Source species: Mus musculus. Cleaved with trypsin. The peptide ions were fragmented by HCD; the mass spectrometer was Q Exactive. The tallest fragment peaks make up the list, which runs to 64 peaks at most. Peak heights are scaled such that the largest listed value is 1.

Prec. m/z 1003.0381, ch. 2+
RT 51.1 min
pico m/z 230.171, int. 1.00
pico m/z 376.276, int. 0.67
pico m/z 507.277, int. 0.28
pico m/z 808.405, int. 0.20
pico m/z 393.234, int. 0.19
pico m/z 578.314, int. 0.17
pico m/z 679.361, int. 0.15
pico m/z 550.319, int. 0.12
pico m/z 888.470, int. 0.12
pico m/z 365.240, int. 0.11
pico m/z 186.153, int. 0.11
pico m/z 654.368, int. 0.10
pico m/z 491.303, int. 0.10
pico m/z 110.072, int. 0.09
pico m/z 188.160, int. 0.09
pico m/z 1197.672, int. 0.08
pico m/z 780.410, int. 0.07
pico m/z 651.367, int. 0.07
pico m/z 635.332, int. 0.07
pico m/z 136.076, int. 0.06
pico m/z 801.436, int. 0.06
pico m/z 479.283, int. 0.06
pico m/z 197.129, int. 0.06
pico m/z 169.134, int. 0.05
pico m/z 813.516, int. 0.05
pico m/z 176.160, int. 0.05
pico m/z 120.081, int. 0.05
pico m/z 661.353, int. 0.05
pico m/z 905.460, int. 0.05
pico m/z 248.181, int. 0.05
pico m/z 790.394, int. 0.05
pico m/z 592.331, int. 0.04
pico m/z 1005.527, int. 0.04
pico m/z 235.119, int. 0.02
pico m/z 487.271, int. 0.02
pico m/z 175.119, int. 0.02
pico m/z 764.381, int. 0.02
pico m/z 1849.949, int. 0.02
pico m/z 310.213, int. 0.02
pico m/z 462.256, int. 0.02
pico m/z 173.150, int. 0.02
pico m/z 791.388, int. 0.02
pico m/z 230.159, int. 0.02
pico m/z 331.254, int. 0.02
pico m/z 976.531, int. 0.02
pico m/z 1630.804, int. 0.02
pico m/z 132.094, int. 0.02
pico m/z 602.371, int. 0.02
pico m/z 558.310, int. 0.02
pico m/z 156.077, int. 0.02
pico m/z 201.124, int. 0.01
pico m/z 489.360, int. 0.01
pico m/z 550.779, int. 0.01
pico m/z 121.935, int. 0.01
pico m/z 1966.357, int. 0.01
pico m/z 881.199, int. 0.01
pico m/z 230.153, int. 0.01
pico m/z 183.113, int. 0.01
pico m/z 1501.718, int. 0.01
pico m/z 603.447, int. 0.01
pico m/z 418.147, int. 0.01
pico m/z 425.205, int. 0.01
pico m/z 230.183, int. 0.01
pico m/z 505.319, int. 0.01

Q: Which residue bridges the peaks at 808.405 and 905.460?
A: Spacing 97.055 -> proline (P), residue mass 97.053.

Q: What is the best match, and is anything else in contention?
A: (+229.16)-YNATEPVISFYDK(+229.16) (0.99)

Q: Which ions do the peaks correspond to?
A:
- immonium F, 120.081
- immonium Y, 136.076
- internal-PV-CO, 169.134
- internal-IS-H2O, 183.113
- internal-PV, 197.129
- internal-IS, 201.124
- cleaved tag, 230.171
- internal-PVI, 310.213
- a1, 365.240
- y1, 376.276
- b1, 393.234
- a2, 479.283
- y2, 491.303
- b2, 507.277
- a3, 550.319
- b3, 578.314
- a4, 651.367
- y3, 654.368
- b4-H2O, 661.353
- b4, 679.361
- a5, 780.410
- b5-H2O, 790.394
- y4, 801.436
- b5, 808.405
- y5, 888.470
- b6, 905.460
- y8, 1197.672

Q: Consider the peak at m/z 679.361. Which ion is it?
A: The ion observed at m/z 679.361 is b4. It represents the first 4 residues (YNAT), charge 1+.

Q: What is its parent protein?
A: Adenylate kinase isoenzyme 1 (Ak1, Q9R0Y5), residues 154 to 166.

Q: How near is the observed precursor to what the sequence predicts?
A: Theory gives m/z 1003.0378; the error is then +0.3 ppm.

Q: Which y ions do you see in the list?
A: y1, y2, y3, y4, y5 and y8.